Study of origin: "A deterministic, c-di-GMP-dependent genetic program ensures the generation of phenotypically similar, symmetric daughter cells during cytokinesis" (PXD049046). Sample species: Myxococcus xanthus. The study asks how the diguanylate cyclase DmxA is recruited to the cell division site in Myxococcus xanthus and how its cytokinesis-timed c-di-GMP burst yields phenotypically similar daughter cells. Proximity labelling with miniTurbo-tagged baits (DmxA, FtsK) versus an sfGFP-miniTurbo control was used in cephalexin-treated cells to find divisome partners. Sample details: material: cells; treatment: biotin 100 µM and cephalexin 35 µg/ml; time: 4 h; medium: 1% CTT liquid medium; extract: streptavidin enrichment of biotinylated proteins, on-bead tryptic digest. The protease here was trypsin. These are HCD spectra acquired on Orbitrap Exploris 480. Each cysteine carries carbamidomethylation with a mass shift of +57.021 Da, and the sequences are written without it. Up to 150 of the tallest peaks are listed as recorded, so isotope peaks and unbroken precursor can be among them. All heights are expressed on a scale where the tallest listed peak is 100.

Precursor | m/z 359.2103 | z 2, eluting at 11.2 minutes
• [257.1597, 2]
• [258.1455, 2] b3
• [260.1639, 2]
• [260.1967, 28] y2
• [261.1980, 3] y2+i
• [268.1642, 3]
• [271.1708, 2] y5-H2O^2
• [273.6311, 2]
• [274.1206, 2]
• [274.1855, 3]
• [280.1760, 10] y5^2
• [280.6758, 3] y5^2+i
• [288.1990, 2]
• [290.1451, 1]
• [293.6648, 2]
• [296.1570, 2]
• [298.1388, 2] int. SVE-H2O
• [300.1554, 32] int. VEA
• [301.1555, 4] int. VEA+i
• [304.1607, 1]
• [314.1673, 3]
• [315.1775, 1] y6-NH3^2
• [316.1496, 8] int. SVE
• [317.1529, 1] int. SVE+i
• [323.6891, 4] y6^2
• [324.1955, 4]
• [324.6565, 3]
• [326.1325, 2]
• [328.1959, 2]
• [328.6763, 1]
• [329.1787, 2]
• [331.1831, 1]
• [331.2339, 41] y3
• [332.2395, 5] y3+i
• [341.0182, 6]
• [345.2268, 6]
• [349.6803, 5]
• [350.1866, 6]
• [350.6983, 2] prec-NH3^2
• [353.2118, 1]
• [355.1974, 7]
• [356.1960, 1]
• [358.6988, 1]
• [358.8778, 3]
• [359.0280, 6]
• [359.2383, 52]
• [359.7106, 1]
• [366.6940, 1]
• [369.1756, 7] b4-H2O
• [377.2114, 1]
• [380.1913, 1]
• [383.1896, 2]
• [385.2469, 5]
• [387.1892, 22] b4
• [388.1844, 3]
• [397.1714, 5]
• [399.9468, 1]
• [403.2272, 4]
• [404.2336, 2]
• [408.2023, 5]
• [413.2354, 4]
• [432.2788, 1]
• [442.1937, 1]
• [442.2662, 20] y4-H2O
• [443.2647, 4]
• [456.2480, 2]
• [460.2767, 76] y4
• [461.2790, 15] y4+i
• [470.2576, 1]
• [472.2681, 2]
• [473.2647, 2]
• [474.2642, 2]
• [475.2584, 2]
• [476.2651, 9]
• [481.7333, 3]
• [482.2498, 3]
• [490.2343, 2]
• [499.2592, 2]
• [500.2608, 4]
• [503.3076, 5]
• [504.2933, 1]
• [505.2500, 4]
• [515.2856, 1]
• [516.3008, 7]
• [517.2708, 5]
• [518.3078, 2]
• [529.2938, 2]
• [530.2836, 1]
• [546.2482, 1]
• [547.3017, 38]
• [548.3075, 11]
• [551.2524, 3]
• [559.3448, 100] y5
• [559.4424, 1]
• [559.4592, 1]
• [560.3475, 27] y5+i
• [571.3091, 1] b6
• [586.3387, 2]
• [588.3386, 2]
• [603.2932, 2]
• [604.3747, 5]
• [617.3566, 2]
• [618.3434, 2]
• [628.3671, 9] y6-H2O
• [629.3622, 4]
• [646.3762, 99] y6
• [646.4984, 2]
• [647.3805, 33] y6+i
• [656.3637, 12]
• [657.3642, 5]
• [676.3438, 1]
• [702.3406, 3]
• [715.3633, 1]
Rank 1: ASVEALK
Estimated probability: 0.99
PTMs: none; Elemental formula: C31H56N8O11; Calculated monoisotopic mass: 716.4069 Da; Error: -1.1 ppm; Share of listed intensity explained: 62%; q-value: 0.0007; Neutral mass: 716.406 Da; Stretches of unproven order: none